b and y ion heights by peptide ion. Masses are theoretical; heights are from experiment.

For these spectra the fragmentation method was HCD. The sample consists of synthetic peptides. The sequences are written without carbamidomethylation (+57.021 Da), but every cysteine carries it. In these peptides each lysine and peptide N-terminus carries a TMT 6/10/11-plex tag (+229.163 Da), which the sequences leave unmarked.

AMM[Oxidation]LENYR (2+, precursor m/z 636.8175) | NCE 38
mz 935.453 abund 6.0 "b6"
mz 821.410 abund 7.0 "b5"
mz 694.352 abund 11.0 "y5"
mz 692.367 abund 10.0 "b4"
mz 581.268 abund 7.0 "y4"
mz 579.283 abund 19.0 "b3"
mz 452.225 abund 37.0 "y3"
mz 432.248 abund 27.0 "b2"
mz 338.182 abund 73.0 "y2"
mz 301.207 abund 46.0 "b1"
mz 175.119 abund 100.0 "y1"

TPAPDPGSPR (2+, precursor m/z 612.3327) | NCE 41
mz 893.448 abund 6.0 "y9"
mz 711.387 abund 20.0 "b5"
mz 513.278 abund 100.0 "y5"
mz 499.308 abund 7.0 "b3"
mz 359.204 abund 1.0 "y3"
mz 331.218 abund 25.0 "b1"
mz 272.172 abund 6.0 "y2"
mz 175.119 abund 4.0 "y1"

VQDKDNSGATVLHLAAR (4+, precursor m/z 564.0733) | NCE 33
mz 1008.595 abund 2.0 "y10"
mz 951.573 abund 1.0 "y9"
mz 880.536 abund 7.0 "y8"
mz 843.975 abund 43.0 "b12^2"
mz 787.433 abund 64.0 "b11^2"
mz 779.489 abund 12.0 "y7"
mz 737.899 abund 87.0 "b10^2"
mz 693.725 abund 3.0 "b16^3"
mz 687.375 abund 56.0 "b9^2"
mz 680.420 abund 49.0 "y6"
mz 670.046 abund 3.0 "b15^3"
mz 651.856 abund 39.0 "b8^2"
mz 646.367 abund 6.0 "b14^3"
mz 642.352 abund 2.0 "y16^3"
mz 623.346 abund 14.0 "b7^2"
mz 608.672 abund 15.0 "b13^3"
mz 605.339 abund 2.0 "y12^2"
mz 599.665 abund 3.0 "y15^3"
mz 579.830 abund 15.0 "b6^2"
mz 572.324 abund 11.0 "b3"
mz 567.336 abund 100.0 "y5"
mz 561.323 abund 5.0 "y14^3"
mz 548.317 abund 1.0 "y11^2"
mz 522.808 abund 25.0 "b5^2"
mz 504.801 abund 1.0 "y10^2"
mz 476.290 abund 2.0 "y9^2"
mz 465.295 abund 8.0 "b4^2"
mz 457.297 abund 2.0 "b2"
mz 440.772 abund 8.0 "y8^2"
mz 430.277 abund 77.0 "y4"
mz 403.895 abund 1.0 "y12^3"
mz 390.248 abund 7.0 "y7^2"
mz 340.714 abund 27.0 "y6^2"
mz 329.239 abund 5.0 "b1"
mz 317.193 abund 37.0 "y3"
mz 284.172 abund 69.0 "y5^2"
mz 246.156 abund 5.0 "y2"
mz 175.119 abund 13.0 "y1"

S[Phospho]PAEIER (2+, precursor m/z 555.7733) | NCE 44
mz 714.378 abund 24.0 "y6"
mz 694.301 abund 6.0 "b4"
mz 617.325 abund 8.0 "y5"
mz 565.258 abund 4.0 "b3"
mz 546.288 abund 5.0 "y4"
mz 417.246 abund 20.0 "y3"
mz 397.169 abund 16.0 "b1"
mz 304.162 abund 10.0 "y2"
mz 175.119 abund 100.0 "y1"

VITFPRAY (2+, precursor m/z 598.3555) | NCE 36
mz 867.472 abund 100.0 "y7"
mz 787.492 abund 4.0 "b5"
mz 754.388 abund 43.0 "y6"
mz 690.439 abund 99.0 "b4"
mz 653.341 abund 18.0 "y5"
mz 543.370 abund 85.0 "b3"
mz 507.819 abund 10.0 "b7^2"
mz 506.272 abund 27.0 "y4"
mz 472.300 abund 78.0 "b6^2"
mz 442.323 abund 39.0 "b2"
mz 409.219 abund 2.0 "y3"
mz 329.239 abund 69.0 "b1"
mz 253.118 abund 13.0 "y2"
mz 182.081 abund 22.0 "y1"

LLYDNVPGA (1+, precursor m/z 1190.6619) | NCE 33
mz 1101.614 abund 1.0 "b8"
mz 1044.593 abund 1.0 "b7"
mz 947.540 abund 48.0 "b6"
mz 848.472 abund 100.0 "b5"
mz 734.429 abund 60.0 "b4"
mz 619.402 abund 14.0 "b3"
mz 456.338 abund 29.0 "b2"
mz 343.254 abund 26.0 "b1"
mz 244.129 abund 7.0 "y3"

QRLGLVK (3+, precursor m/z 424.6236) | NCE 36
mz 896.588 abund 5.0 "b6"
mz 797.519 abund 6.0 "b5"
mz 758.534 abund 11.0 "y5"
mz 684.435 abund 3.0 "b4"
mz 645.450 abund 30.0 "y4"
mz 627.414 abund 2.0 "b3"
mz 588.428 abund 11.0 "y3"
mz 475.344 abund 70.0 "y2"
mz 448.798 abund 9.0 "b6^2"
mz 399.263 abund 8.0 "b5^2"
mz 376.276 abund 100.0 "y1"
mz 358.229 abund 15.0 "b1"
mz 342.721 abund 7.0 "b4^2"
mz 314.211 abund 2.0 "b3^2"
mz 257.669 abund 21.0 "b2^2"
mz 238.176 abund 2.0 "y2^2"

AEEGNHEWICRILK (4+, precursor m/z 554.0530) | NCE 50
mz 867.416 abund 4.3 "b6"
mz 730.357 abund 100.0 "b5"
mz 673.894 abund 6.4 "y8^2"
mz 616.314 abund 80.9 "b4"
mz 609.373 abund 14.9 "y7^2"
mz 602.444 abund 27.7 "y3"
mz 591.773 abund 2.1 "b8^2"
mz 559.292 abund 68.1 "b3"
mz 516.333 abund 8.5 "y6^2"
mz 498.733 abund 10.6 "b7^2"
mz 489.360 abund 57.5 "y2"
mz 459.791 abund 4.3 "y5^2"
mz 434.212 abund 17.0 "b6^2"
mz 430.250 abund 74.5 "b2"
mz 376.276 abund 80.9 "y1"
mz 301.207 abund 53.2 "b1"

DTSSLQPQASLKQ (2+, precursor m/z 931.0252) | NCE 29
mz 1516.853 abund 3.0 "y12"
mz 1415.806 abund 3.0 "y11"
mz 1357.716 abund 2.0 "b11"
mz 1328.774 abund 4.0 "y10"
mz 1244.632 abund 5.0 "b10"
mz 1241.741 abund 5.0 "y9"
mz 1157.600 abund 6.0 "b9"
mz 1128.657 abund 11.0 "y8"
mz 1086.563 abund 7.0 "b8"
mz 1000.599 abund 93.0 "y7"
mz 958.504 abund 1.0 "b7"
mz 903.546 abund 6.0 "y6"
mz 861.452 abund 100.0 "b6"
mz 857.991 abund 34.0 "b12^2"
mz 775.488 abund 15.0 "y5"
mz 733.393 abund 36.0 "b5"
mz 704.450 abund 18.0 "y4"
mz 620.309 abund 27.0 "b4"
mz 617.418 abund 10.0 "y3"
mz 533.277 abund 12.0 "b3"
mz 504.334 abund 23.0 "y2"
mz 500.803 abund 2.0 "y7^2"
mz 446.245 abund 13.0 "b2"
mz 345.197 abund 24.0 "b1"
mz 147.076 abund 2.0 "y1"

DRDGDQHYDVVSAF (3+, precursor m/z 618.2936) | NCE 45
mz 916.432 abund 11.0 "b6"
mz 788.374 abund 28.0 "b5"
mz 715.829 abund 2.0 "b10^2"
mz 673.347 abund 4.0 "b4"
mz 666.294 abund 100.0 "b9^2"
mz 616.325 abund 6.0 "b3"
mz 608.781 abund 10.0 "b8^2"
mz 527.249 abund 66.0 "b7^2"
mz 501.298 abund 3.0 "b2"
mz 458.720 abund 50.0 "b6^2"
mz 394.690 abund 90.0 "b5^2"
mz 345.197 abund 10.0 "b1"
mz 308.666 abund 4.0 "b3^2"
mz 237.123 abund 12.0 "y2"
mz 166.086 abund 66.0 "y1"

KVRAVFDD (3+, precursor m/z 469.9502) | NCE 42
mz 637.903 abund 12.5 "b7^2"
mz 587.428 abund 12.5 "b1"
mz 580.389 abund 16.7 "b6^2"
mz 506.855 abund 41.7 "b5^2"
mz 457.321 abund 37.5 "b4^2"
mz 421.802 abund 50.0 "b3^2"
mz 343.752 abund 58.3 "b2^2"
mz 294.218 abund 41.7 "b1^2"
mz 249.072 abund 79.2 "y2"
mz 134.045 abund 100.0 "y1"

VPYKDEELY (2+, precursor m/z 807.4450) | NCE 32
mz 1319.725 abund 1.0 "b7"
mz 1285.651 abund 100.0 "y8"
mz 1188.599 abund 5.0 "y7"
mz 1025.535 abund 7.0 "y6"
mz 716.908 abund 23.0 "b8^2"
mz 660.366 abund 42.0 "b7^2"
mz 643.329 abund 6.0 "y8^2"
mz 595.845 abund 12.0 "b6^2"
mz 589.355 abund 2.0 "b3"
mz 531.323 abund 32.0 "b5^2"
mz 473.810 abund 3.0 "b4^2"
mz 426.291 abund 2.0 "b2"
mz 329.239 abund 73.0 "b1"
mz 295.165 abund 1.0 "y2"
mz 182.081 abund 1.0 "y1"